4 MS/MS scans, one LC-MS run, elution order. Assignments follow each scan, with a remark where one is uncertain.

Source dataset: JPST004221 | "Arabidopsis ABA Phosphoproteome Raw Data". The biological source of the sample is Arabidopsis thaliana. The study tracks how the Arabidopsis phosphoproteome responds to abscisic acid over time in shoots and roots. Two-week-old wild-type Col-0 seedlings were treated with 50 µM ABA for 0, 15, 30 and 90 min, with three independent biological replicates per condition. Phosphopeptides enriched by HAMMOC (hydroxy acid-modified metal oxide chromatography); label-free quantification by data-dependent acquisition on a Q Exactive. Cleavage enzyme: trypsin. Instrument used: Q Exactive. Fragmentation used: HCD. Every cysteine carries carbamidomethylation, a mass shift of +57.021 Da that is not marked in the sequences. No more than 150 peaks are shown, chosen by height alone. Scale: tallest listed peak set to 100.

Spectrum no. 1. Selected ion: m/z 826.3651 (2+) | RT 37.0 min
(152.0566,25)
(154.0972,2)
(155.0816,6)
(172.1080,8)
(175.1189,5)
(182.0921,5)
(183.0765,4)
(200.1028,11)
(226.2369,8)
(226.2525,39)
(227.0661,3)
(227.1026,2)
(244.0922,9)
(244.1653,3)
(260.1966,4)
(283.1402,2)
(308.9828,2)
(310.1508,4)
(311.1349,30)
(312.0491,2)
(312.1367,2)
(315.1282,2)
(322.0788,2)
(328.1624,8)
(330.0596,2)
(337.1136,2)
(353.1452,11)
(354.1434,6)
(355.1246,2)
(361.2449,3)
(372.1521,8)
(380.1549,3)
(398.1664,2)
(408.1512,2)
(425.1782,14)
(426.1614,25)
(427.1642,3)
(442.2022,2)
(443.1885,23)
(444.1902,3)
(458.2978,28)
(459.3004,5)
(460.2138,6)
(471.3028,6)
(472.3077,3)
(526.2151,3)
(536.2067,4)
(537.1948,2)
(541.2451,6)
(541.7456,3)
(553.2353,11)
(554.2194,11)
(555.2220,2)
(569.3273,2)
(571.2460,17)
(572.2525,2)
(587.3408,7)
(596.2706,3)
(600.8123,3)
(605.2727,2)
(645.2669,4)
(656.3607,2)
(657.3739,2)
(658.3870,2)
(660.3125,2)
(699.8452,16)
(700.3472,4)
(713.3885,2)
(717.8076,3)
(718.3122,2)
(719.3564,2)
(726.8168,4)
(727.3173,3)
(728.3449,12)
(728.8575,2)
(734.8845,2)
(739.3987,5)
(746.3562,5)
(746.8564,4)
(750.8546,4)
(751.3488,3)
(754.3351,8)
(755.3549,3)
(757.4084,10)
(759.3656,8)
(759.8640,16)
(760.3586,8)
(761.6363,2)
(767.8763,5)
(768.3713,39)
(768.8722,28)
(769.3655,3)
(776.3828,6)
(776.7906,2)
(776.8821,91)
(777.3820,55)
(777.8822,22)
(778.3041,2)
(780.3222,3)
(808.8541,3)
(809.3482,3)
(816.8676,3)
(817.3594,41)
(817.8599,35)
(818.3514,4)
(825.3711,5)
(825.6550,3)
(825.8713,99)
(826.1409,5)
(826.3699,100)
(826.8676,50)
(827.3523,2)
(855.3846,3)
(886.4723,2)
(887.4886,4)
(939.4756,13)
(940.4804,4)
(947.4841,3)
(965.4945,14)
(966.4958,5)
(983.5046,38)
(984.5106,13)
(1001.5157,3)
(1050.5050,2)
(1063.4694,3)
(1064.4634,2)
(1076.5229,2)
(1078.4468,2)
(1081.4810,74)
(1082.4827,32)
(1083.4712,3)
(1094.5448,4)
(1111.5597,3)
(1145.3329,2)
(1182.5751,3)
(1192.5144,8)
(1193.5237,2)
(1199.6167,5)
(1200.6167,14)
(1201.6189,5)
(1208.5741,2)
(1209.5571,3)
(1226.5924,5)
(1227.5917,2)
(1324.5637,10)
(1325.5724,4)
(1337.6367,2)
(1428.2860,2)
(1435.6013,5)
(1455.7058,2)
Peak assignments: 260.1966 (y2), 361.2449 (y3), 458.2978 (y4), 587.3408 (y5), 754.3351 (y6), 855.3846 (y7), 1081.4810 (y9), 541.2451 (y9^2), 605.2727 (y10^2), 1324.5637 (y11), 726.8168 (y12^2), 200.1028 (b2), 328.1624 (b3), 443.1885 (b4), 571.2460 (b5), 569.3273 (y5-18), 656.3607 (y6-98), 757.4084 (y7-98), 983.5046 (y9-98), 1063.4694 (y9-18), 1111.5597 (y10-98), 1192.5144 (y10-17), 596.2706 (y10-18^2), 1226.5924 (y11-98), 1435.6013 (y12-17), 717.8076 (y12-18^2), 182.0921 (b2-18), 183.0765 (b2-17), 310.1508 (b3-18), 311.1349 (b3-17), 425.1782 (b4-18), 426.1614 (b4-17), 553.2353 (b5-18), 554.2194 (b5-17), 780.3222 (b7-17), 172.1080 (a2), 817.3594 (precursor-18^2), 826.3699 (precursor^2), 227.1026 (int PE), 244.0922 (int QD), 315.1282 (int AQD), 372.1521 (int QDQ), 312.1367 (b3-17 13C), 427.1642 (b4-17 13C), 444.1902 (b4 13C), 459.3004 (y4 13C), 541.7456 (y9^2 13C), 555.2220 (b5-17 13C), 572.2525 (b5 13C), 718.3122 (y12-18^2 13C), 727.3173 (y12^2 13C), 817.8599 (precursor-18^2 13C), 826.8676 (precursor^2 13C), 984.5106 (y9-98 13C), 1064.4634 (y9-18 13C), 1082.4827 (y9 13C), 1193.5237 (y10-17 13C), 1227.5917 (y11-98 13C), 1325.5724 (y11 13C)
Candidates, best first:
1. QAQDQPETS[Phospho]EPTLK, 0.90
2. QAQDQPET[Phospho]SEPTLK, 0.05
Too few site-determining ions to place the modification firmly.
Modified residues: phosphorylation on S9 | Elemental formula: C65H107N18O30P | Cleavages seen: 10 of 13 | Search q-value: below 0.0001

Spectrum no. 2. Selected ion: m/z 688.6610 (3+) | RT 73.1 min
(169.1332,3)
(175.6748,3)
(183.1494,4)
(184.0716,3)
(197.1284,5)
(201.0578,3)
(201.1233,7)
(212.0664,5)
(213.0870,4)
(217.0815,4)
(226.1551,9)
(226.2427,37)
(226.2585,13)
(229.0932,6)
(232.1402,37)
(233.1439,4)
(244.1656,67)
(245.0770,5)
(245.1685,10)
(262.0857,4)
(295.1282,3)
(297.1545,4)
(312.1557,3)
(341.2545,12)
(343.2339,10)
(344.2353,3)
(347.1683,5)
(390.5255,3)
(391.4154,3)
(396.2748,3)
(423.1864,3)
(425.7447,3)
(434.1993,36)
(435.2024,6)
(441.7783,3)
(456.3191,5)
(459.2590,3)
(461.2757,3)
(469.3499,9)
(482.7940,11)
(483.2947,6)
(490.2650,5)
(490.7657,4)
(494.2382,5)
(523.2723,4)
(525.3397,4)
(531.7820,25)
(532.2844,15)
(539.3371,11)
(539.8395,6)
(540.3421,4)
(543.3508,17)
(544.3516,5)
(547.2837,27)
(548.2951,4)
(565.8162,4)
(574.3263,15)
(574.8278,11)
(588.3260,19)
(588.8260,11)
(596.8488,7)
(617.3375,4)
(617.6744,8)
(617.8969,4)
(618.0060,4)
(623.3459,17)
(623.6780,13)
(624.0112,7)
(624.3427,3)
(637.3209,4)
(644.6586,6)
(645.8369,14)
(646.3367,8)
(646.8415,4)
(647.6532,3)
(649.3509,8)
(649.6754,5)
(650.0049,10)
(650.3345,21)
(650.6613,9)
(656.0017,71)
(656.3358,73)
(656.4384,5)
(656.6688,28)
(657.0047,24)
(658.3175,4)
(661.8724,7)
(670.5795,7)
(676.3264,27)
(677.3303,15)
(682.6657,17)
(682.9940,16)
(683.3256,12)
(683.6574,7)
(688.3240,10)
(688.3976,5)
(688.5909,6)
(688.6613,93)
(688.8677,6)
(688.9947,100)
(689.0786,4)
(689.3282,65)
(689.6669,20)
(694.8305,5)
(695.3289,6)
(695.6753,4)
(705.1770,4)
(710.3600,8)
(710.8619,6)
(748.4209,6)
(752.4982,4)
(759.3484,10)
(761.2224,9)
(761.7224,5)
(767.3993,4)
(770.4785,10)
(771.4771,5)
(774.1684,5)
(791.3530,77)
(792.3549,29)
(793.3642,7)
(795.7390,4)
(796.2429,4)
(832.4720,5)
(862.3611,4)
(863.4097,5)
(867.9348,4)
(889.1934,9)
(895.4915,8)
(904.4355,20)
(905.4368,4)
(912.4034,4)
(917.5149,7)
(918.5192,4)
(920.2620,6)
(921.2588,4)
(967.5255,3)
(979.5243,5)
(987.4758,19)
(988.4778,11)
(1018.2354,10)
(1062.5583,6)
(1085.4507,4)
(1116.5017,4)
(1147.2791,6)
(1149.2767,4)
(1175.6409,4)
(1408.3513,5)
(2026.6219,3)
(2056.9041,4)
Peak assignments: 232.1402 (y2), 347.1683 (y3), 434.1993 (y4), 547.2837 (y5), 676.3264 (y6), 791.3530 (y7), 904.4355 (y8), 1085.4507 (y9), 862.3611 (y14^2), 341.2545 (b3), 469.3499 (b4), 425.7447 (b7^2), 979.5243 (b8), 490.2650 (b8^2), 694.8305 (b11^2), 759.3484 (b12^2), 658.3175 (y6-18), 987.4758 (y9-98), 494.2382 (y9-98^2), 752.4982 (b7-98), 832.4720 (b7-18), 1062.5583 (b9-98), 531.7820 (b9-98^2), 1175.6409 (b10-98), 588.3260 (b10-98^2), 645.8369 (b11-98^2), 710.3600 (b12-98^2), 867.9348 (b15-98^2), 656.0017 (precursor-98^3), 688.6613 (precursor^3), 201.1233 (int VT), 217.0815 (int DE-28), 245.0770 (int DE), 233.1439 (y2 13C), 435.2024 (y4 13C), 490.7657 (b8^2 13C), 532.2844 (b9-98^2 13C), 588.8260 (b10-98^2 13C), 646.3367 (b11-98^2 13C), 646.8415 (b11-98^2 13C2), 656.3358 (precursor-98^3 13C), 656.6688 (precursor-98^3 13C2), 657.0047 (precursor-98^3 13C3), 677.3303 (y6 13C), 688.9947 (precursor^3 13C), 689.3282 (precursor^3 13C2), 689.6669 (precursor^3 13C3), 695.3289 (b11^2 13C), 710.8619 (b12-98^2 13C), 792.3549 (y7 13C), 793.3642 (y7 13C2), 905.4368 (y8 13C), 988.4778 (y9-98 13C)
Candidates, best first:
1. KLVKT[Phospho]VTET[Phospho]IDEISDGR, 0.85
2. KLVKTVT[Phospho]ET[Phospho]IDEISDGR, 0.10
Too few site-determining ions to place the modification firmly.
Modified residues: phosphorylation on T5 and phosphorylation on T9 | Elemental formula: C81H144N22O36P2 | Cleavages seen: 11 of 16 | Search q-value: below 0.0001

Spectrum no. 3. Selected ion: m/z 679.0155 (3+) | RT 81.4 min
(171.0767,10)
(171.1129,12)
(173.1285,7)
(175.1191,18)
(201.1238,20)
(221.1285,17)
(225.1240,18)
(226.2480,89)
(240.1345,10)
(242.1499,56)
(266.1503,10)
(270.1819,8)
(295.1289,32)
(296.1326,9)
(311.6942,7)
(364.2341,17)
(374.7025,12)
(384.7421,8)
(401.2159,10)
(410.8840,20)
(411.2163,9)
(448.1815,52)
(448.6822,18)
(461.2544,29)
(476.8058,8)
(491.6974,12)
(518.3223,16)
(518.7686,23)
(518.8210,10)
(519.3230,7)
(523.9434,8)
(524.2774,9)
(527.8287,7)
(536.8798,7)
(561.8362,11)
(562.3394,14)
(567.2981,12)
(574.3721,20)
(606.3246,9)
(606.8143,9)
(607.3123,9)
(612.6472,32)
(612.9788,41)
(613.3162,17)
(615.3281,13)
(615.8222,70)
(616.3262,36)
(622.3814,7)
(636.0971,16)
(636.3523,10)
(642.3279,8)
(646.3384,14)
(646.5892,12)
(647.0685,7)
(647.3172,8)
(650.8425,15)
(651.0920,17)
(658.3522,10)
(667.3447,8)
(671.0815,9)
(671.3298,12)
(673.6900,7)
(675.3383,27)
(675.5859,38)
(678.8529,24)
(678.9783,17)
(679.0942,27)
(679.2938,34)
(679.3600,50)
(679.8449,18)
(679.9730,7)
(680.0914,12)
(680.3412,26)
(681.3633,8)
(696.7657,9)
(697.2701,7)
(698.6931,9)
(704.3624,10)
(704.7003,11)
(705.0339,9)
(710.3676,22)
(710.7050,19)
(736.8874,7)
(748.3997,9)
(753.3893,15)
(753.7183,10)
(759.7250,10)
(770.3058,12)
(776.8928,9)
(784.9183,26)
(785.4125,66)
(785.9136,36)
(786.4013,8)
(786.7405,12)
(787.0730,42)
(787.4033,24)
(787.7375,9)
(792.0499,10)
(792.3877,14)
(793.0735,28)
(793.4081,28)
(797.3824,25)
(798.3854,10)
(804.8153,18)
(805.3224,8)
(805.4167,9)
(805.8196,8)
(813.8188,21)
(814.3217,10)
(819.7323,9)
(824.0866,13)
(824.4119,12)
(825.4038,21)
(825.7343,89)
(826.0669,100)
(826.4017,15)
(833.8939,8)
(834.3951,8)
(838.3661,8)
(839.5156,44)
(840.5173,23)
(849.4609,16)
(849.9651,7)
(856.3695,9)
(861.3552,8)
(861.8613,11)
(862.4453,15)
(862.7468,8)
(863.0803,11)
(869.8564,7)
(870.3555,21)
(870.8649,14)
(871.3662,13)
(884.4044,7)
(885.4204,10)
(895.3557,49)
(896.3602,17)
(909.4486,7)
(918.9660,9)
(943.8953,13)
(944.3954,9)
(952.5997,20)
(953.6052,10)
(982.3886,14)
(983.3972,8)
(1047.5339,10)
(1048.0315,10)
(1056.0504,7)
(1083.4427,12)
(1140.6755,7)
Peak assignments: 175.1191 (y1), 401.2159 (y3), 895.3557 (y7), 448.1815 (y7^2), 982.3886 (y8), 491.6974 (y8^2), 1083.4427 (y9), 364.2341 (b3), 574.3721 (b5), 384.7421 (b7^2), 839.5156 (b8), 952.5997 (b9), 476.8058 (b9^2), 1140.6755 (b11), 797.3824 (y7-98), 884.4044 (y8-98), 518.3223 (b10-18^2), 561.8362 (b11-18^2), 448.6822 (y7^2 13C), 518.8210 (b10-18^2 13C), 519.3230 (b10-18^2 13C2), 562.3394 (b11-18^2 13C), 798.3854 (y7-98 13C), 840.5173 (b8 13C), 896.3602 (y7 13C), 953.6052 (b9 13C), 983.3972 (y8 13C)
Candidates, best first:
1. LIHPLPPAITSPETS[Phospho]PER, 0.85
2. LIHPLPPAITSPET[Phospho]SPER, 0.15
Too few site-determining ions to place the modification firmly.
Modified residues: phosphorylation on S15 | Elemental formula: C88H144N23O30P | Cleavages seen: 9 of 17 | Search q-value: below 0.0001

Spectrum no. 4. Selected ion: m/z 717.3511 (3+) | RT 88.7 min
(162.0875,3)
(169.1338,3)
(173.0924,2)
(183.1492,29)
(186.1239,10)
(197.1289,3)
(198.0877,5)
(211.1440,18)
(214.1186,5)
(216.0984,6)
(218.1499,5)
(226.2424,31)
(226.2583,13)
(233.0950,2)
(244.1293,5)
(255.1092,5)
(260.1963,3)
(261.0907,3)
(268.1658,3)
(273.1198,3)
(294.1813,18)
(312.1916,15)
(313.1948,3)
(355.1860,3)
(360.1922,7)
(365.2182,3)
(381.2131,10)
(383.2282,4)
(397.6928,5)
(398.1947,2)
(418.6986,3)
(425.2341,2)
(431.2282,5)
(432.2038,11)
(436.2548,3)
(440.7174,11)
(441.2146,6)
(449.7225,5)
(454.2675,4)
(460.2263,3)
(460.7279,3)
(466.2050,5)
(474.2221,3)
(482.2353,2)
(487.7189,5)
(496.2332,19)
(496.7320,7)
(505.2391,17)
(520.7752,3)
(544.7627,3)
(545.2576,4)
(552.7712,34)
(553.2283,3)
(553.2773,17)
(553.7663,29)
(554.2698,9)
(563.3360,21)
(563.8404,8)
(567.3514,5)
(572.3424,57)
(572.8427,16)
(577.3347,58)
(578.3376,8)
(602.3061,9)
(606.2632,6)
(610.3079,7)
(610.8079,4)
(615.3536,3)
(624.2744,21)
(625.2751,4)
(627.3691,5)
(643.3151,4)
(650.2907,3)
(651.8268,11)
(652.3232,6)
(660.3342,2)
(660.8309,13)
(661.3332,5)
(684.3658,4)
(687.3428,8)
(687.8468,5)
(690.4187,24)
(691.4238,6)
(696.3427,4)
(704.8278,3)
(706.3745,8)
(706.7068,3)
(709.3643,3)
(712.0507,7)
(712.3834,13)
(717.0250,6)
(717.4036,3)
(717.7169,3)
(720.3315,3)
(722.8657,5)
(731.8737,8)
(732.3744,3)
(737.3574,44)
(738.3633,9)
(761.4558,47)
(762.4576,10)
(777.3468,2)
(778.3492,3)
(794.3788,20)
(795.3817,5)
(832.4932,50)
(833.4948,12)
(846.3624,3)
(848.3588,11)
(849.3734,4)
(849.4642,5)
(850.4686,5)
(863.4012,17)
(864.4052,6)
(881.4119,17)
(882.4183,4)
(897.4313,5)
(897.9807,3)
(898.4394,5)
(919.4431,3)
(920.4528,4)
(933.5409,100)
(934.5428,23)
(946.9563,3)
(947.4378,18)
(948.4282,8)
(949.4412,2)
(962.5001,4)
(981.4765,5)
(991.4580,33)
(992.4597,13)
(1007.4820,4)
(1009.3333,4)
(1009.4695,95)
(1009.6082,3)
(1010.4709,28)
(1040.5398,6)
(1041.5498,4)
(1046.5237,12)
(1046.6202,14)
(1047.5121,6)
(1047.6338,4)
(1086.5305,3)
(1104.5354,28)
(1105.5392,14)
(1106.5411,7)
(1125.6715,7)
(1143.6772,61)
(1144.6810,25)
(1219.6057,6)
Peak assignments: 260.1963 (y2), 920.4528 (y8), 460.7279 (y8^2), 1007.4820 (y9), 1104.5354 (y10), 552.7712 (y10^2), 602.3061 (y11^2), 947.4378 (b8), 474.2221 (b8^2), 1040.5398 (y10-64), 1086.5305 (y10-18), 520.7752 (y10-64^2), 919.4431 (a8), 553.2773 (y10^2 13C), 1041.5498 (y10-64 13C), 1105.5392 (y10 13C), 1106.5411 (y10 13C2)
Candidates, best first:
1. IHY[Phospho]SGPLVVPSGNM[Oxidation]DQVLK, 0.70
2. IHYS[Phospho]GPLVVPSGNM[Oxidation]DQVLK, 0.20
Too few site-determining ions to place the modification firmly.
Further peaks fit a co-eluting peptide: NVDHSAIGSQPLTAALPVYAK [z=3] - 214.1186 (b2), 218.1499 (y2), 381.2131 (y3), 466.2050 (b4), 577.3347 (y5), 624.2744 (b6), 690.4187 (y6), 737.3574 (b7), 761.4558 (y7), 794.3788 (b8), 832.4932 (y8), 881.4119 (b9), 933.5409 (y9), 1009.4695 (b10), 1046.6202 (y10), 1143.6772 (y11), 1219.6057 (b12)